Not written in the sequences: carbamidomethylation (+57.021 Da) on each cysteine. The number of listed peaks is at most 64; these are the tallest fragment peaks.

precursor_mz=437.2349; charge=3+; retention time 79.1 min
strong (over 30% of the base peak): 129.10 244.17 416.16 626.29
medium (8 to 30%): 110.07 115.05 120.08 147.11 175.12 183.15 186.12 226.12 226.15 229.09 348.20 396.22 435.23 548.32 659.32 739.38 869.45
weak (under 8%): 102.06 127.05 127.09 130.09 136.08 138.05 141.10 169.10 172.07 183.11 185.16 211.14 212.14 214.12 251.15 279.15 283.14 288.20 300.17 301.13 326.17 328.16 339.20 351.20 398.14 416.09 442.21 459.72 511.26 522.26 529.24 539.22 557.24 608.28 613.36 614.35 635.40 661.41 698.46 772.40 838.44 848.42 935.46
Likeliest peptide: GGNVLPIHYDPK - 99%
Matched intensity: 62%; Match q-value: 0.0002; From protein: Uncharacterized protein YBR255C-A (YBR255C-A, Q3E776); Order not fixed by the main ion series: Y9-D10
Peak assignments: 147.11 is y1 | 244.17 is y2 | 522.26 is y4 | 659.32 is y5 | 772.40 is y6 | 869.45 is y7 | 435.23 is y7++ | 115.05 is b2 | 229.09 is b3 | 328.16 is b4 | 129.10 is y1-H2O | 130.09 is y1-NH3 | 226.15 is y2-H2O | 300.17 is a4 | 348.20 is internal PIH | 416.16 is internal HYD | 511.26 is internal PIHY | 529.24 is internal IHYD | 626.29 is internal PIHYD | 110.07 is Imm-H | 136.08 is Imm-Y

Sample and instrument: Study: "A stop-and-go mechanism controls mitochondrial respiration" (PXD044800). Species sampled: Saccharomyces cerevisiae. Sample details: material: mitochondria. Digestion was done with trypsin. The spectra were recorded on Orbitrap Exploris 480.